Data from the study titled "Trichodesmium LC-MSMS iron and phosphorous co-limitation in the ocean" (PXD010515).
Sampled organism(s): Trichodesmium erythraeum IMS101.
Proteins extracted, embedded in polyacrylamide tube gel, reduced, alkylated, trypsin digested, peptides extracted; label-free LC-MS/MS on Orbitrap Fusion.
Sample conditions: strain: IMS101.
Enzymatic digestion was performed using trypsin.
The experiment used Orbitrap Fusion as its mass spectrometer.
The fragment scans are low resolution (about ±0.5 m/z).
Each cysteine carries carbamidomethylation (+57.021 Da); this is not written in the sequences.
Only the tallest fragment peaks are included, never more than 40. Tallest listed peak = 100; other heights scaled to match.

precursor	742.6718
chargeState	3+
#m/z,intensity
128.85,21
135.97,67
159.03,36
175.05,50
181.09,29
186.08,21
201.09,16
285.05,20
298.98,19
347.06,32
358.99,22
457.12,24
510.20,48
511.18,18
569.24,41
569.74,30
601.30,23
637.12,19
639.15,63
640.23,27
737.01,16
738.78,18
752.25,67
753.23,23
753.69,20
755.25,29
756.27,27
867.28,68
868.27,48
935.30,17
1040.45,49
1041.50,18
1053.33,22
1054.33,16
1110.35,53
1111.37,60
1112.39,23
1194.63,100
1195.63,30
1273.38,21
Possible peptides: {"LGKPEDDPTYGWDIEYGDR": 0.99}
Mods: none | Calculated monoisotopic mass: 2224.9913 Da | Explained intensity: 53% | Bond coverage: 11 of 18 | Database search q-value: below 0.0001 | Protein match: Sulfatase-modifying factor enzyme domain-containing protein (Tery_0090, Q11A78) | Residues: 209-227 | Organism: Trichodesmium erythraeum | Neutral mass: 2224.994 Da
Fragment annotation: y7 (867.28), immonium Y (135.97), y6 (752.25), y5 (639.15), y9 (1110.35), y1 (175.05), y4 (510.20), y7 13C (868.27), immonium W (159.03), y3 (347.06), b7 (755.25), y6 13C (753.23), y8 (1053.33), y10 (1273.38), y10²⁺ (637.12), b3 (298.98), y4 13C (511.18), b9-H2O (935.30), y8 13C (1054.33)